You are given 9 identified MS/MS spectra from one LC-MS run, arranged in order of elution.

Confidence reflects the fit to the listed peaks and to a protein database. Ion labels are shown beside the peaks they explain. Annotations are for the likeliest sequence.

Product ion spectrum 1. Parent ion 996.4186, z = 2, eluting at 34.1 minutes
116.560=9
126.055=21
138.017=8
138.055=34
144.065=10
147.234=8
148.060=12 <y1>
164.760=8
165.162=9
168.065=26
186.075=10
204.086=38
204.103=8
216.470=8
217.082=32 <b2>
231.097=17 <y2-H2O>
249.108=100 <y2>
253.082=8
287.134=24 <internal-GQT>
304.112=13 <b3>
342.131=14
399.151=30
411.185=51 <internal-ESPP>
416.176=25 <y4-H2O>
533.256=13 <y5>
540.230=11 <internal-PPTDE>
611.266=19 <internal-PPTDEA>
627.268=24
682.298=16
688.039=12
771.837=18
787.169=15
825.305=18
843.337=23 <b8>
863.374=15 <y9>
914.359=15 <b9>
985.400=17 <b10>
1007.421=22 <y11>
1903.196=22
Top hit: SESPPTDEAAGSGGSEVGQTE
Reliability: 0.90
Formula: C78H122N22O39; Monoisotopic mass: 1990.8240 Da; Source protein: Eukaryotic translation initiation factor 3 subunit B (Eif3b, Q8JZQ9); Location: 26-46; Neutral mass: 1990.823 Da

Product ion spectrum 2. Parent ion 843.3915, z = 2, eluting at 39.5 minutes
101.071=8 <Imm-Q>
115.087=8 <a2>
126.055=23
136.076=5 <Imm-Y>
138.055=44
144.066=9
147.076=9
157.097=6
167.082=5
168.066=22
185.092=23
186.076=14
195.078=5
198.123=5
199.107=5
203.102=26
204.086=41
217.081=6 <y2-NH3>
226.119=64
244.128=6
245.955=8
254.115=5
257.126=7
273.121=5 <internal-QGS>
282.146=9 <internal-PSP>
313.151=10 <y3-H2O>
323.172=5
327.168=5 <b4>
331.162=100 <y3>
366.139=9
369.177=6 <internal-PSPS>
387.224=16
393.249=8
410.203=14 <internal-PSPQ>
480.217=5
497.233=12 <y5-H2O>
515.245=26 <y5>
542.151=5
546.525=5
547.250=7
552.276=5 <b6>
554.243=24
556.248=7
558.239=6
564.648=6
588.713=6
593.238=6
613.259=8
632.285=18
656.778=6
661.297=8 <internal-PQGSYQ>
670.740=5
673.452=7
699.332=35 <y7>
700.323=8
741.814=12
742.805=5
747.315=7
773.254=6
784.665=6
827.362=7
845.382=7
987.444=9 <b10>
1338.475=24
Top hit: AAPSPQGSYQPSPSPQS
Reliability: 0.90
Formula: C72H108N20O27; Monoisotopic mass: 1684.7693 Da; Source protein: Transcription elongation factor SPT5 (Supt5h, O55201); Location: 888-904; Neutral mass: 1684.768 Da

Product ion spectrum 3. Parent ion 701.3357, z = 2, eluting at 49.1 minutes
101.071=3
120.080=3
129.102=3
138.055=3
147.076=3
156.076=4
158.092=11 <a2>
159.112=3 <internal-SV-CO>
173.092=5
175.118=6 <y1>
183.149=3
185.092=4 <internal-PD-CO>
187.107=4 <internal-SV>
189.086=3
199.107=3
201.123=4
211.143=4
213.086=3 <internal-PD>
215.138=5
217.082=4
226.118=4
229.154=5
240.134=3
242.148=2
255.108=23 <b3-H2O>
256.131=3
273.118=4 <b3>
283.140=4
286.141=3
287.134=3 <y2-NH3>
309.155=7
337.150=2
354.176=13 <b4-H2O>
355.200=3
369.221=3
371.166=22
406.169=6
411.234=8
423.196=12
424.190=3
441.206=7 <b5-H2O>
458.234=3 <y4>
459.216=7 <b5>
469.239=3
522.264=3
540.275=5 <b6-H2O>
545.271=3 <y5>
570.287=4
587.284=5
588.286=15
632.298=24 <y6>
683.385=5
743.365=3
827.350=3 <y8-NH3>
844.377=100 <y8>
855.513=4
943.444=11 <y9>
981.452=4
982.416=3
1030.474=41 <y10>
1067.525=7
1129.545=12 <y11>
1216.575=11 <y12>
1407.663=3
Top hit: NASVSVPDSSGPER
Reliability: 0.99
Formula: C56H92N18O24; Monoisotopic mass: 1400.6532 Da; Source protein: Heterogeneous nuclear ribonucleoprotein K (Hnrnpk, P61979); Location: 73-86; Neutral mass: 1400.657 Da

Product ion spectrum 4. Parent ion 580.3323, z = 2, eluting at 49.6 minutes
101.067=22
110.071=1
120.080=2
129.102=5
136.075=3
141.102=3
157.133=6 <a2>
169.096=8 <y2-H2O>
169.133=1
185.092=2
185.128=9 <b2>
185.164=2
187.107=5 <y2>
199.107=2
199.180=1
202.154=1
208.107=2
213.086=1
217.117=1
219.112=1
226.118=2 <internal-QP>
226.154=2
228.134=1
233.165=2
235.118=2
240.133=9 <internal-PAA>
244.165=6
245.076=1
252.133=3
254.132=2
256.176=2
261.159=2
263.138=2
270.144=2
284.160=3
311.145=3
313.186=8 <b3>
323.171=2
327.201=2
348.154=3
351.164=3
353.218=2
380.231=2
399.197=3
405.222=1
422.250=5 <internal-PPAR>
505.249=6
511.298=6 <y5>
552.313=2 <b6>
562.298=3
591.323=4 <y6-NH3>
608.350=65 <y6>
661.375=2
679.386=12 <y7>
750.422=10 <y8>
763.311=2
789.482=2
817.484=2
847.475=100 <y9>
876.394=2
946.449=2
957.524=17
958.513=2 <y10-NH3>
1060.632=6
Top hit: IAQPAAPPARPA
Reliability: 0.99
Formula: C52H86N16O14; Monoisotopic mass: 1158.6509 Da; Source protein: Synaptopodin-2 (Synpo2, Q91YE8); Location: 801-812; Neutral mass: 1158.650 Da

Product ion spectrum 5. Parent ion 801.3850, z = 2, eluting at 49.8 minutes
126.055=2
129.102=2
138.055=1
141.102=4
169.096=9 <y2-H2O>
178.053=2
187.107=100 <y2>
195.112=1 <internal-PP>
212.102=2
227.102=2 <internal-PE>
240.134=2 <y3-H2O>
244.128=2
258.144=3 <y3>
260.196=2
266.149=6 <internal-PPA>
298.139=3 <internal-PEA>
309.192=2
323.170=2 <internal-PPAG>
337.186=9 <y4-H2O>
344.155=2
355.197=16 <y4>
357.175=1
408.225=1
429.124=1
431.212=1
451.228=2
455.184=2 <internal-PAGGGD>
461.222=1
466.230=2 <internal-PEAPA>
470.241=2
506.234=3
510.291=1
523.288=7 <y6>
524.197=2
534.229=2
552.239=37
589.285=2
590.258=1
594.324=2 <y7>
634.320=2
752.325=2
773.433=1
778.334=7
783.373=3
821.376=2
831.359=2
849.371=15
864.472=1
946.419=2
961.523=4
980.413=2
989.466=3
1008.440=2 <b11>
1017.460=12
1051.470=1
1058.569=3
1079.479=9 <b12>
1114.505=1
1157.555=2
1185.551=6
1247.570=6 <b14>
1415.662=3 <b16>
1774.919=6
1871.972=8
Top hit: MVPPAGGGDPEAPAPAPA
Reliability: 0.90
Formula: C70H108N18O23S; Monoisotopic mass: 1600.7555 Da; Source protein: Putative adenosylhomocysteinase 3 (Ahcyl2, Q68FL4); Location: 41-58; Neutral mass: 1600.755 Da

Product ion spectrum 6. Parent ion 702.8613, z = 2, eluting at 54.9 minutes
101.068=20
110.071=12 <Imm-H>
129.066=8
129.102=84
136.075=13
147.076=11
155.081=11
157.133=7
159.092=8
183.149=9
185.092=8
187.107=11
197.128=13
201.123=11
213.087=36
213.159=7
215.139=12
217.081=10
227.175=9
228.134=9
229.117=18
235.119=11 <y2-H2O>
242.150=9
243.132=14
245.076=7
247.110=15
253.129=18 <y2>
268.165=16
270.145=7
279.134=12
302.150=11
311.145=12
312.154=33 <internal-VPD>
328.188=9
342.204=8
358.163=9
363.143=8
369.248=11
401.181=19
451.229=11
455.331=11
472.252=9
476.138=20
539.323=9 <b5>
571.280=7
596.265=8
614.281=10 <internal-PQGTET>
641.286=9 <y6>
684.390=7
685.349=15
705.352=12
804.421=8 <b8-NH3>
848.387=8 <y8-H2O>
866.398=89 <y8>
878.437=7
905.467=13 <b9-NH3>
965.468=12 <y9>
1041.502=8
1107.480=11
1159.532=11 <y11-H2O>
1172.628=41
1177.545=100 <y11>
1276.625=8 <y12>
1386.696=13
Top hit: KVPDVPQGTETPH
Reliability: 0.99
Formula: C61H97N17O21; Monoisotopic mass: 1403.7045 Da; Source protein: Mitotic interactor and substrate of PLK1 (Misp, Q9D279); Location: 478-490; Neutral mass: 1403.708 Da

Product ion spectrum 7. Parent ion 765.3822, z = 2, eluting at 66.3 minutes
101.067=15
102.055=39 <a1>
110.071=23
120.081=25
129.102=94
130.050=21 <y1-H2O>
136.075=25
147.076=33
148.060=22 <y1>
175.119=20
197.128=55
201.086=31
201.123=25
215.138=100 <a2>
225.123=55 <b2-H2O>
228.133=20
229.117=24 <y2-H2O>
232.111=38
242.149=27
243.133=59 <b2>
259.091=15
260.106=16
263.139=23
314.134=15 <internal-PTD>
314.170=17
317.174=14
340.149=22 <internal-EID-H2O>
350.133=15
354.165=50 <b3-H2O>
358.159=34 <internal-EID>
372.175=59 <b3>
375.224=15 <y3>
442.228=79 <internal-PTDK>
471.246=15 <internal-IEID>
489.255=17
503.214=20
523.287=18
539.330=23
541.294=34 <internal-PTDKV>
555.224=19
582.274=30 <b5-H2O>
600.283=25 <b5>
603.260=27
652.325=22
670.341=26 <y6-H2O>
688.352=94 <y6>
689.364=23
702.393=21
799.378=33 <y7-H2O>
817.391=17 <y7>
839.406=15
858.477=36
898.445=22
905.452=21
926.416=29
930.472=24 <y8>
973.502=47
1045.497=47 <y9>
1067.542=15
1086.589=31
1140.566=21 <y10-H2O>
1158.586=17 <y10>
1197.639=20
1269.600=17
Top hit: EIEIDIEPTDKVE
Reliability: 0.99
Formula: C66H108N14O27; Monoisotopic mass: 1528.7508 Da; Source protein: Ubiquitin-like protein NEDD8 (Nedd8, P29595); Location: 12-24; Neutral mass: 1528.750 Da

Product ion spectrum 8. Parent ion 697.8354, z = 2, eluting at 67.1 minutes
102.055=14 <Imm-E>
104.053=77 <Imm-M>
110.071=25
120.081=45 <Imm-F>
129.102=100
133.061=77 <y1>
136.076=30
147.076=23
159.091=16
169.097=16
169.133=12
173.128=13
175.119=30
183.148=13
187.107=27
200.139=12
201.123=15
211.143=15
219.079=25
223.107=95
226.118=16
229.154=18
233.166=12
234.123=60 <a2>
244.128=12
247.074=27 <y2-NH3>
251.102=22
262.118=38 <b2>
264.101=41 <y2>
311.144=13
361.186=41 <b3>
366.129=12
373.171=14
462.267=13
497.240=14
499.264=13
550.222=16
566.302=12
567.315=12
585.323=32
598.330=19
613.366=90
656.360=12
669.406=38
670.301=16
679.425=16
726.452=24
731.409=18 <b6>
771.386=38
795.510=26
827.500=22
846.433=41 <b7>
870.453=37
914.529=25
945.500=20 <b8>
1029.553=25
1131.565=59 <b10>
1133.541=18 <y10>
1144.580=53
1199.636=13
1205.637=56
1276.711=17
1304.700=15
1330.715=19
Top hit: NFVKLEDVADMN
Reliability: 0.99
Formula: C60H95N15O21S; Monoisotopic mass: 1393.6548 Da; Source protein: Long-chain-fatty-acid--CoA ligase 5 (Acsl5, Q8JZR0); Location: 472-483; Neutral mass: 1393.656 Da

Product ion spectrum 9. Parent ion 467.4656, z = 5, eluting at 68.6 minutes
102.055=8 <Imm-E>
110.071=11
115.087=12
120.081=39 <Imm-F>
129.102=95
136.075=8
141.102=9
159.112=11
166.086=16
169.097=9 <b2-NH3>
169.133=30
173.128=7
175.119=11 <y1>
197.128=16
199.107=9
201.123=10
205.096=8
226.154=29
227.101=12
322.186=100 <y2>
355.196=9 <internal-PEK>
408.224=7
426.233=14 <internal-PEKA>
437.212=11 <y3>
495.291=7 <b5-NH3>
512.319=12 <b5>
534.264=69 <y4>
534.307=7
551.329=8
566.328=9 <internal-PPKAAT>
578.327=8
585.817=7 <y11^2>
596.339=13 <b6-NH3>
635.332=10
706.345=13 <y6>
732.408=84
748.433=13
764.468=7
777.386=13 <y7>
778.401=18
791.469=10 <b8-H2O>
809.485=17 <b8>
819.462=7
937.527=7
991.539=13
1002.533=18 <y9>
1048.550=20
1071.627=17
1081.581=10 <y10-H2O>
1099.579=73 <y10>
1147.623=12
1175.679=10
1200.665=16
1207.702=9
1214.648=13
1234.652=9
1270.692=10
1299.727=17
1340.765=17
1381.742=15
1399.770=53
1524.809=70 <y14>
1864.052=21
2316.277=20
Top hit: KGTPKTPVPEKAPPKAATPDFR
Reliability: 0.99
Formula: C106H173N29O30; Monoisotopic mass: 2332.2903 Da; Source protein: Myosin light chain kinase, smooth muscle (Mylk, Q6PDN3); Location: 948-969; Neutral mass: 2332.292 Da

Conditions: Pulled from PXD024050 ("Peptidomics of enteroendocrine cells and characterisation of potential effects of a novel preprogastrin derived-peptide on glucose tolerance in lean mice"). Species sampled: Mus musculus. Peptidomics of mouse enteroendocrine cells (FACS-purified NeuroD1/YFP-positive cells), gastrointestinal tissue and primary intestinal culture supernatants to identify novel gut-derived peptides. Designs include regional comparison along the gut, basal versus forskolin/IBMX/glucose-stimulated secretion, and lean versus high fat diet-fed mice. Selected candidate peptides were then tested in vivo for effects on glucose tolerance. FACS-sorted cells or tissue homogenised in 6 M guanidine HCl, 80% acetonitrile precipitation, HLB µElution SPE, reduction and alkylation; nano-flow LC-MS/MS on Q Exactive Plus, data-dependent acquisition, PEAKS identification. Undigested sample; no protease applied.